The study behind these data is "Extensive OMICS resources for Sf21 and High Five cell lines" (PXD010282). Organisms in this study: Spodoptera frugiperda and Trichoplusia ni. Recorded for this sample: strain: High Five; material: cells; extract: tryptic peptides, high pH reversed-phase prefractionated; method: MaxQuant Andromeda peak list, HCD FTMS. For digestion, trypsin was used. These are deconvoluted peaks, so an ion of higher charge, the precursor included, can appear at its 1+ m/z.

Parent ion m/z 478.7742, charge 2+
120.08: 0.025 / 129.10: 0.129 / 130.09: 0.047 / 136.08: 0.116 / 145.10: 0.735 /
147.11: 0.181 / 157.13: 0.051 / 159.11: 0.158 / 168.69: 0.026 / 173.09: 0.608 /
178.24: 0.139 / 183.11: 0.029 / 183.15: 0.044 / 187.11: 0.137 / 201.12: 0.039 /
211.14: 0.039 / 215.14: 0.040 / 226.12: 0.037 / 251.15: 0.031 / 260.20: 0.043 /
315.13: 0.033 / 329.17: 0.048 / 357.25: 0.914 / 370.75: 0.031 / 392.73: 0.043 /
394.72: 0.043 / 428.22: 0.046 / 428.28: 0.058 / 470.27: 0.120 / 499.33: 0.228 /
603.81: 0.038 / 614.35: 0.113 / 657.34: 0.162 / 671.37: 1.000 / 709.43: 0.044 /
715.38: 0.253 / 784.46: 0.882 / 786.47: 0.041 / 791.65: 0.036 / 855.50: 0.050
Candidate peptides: {"TALGDAAPLK": "99%"}
PTMs: none; Formula: C42H73N11O14; Mass error: +0.0 ppm; Protein match: Glutaredoxin-3 (LOC113505840, A0A7E5WW12); Protein's organism: Trichoplusia ni
Peak assignments:
129.10 y1-H2O
130.09 y1-NH3
145.10 a2
147.11 y1
173.09 b2
183.15 internal-PL-CO
211.14 internal-PL
260.20 y2
315.13 internal-GDAA
357.25 y3
392.73 y8 2+
428.28 y4
499.33 y5
614.35 y6
671.37 y7
784.46 y8
855.50 y9